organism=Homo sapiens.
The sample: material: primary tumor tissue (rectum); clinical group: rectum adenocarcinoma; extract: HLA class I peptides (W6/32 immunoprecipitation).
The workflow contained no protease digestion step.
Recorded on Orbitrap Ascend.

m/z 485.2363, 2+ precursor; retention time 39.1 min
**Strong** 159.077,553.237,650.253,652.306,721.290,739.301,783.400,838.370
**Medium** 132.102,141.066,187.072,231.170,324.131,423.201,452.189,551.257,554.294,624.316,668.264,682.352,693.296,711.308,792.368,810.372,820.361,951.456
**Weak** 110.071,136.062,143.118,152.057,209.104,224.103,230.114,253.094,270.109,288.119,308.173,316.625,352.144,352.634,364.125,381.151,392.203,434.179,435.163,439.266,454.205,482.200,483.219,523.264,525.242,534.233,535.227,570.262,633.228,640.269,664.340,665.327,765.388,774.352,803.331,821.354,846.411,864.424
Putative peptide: DATQDHAVL (confidence 0.99)
PTMs: none
Explained intensity: 70%
Bonds covered: 7 of 8
Protein: Cingulin (CGN, Q9P2M7)
Residues: 535-543
Protein's organism: Homo sapiens
Precursor neutral mass: 968.458 Da
Residues whose order the peaks leave open: D1-A2
Fragment annotation: imm. H (110.071), y1 (132.102), a2 (159.077), b2 (187.072), internal-HA (209.104), internal-TQ (230.114), y2 (231.170), internal-DH (253.094), b3-H2O (270.109), b3 (288.119), internal-HAV (308.173), internal-DHA (324.131), internal-QDH (381.151), y7++ (392.203), internal-DHAV (423.201), y4 (439.266), internal-QDHA (452.189), internal-TQDH (482.200), y5 (554.294), a6 (640.269), b6-H2O (650.253), y6-H2O (664.340), y6-NH3 (665.327), b6 (668.264), y6 (682.352), a7 (711.308), b7-H2O (721.290), b7 (739.301), y7-H2O (765.388), y7 (783.400), a8 (810.372), b8-H2O (820.361), b8 (838.370)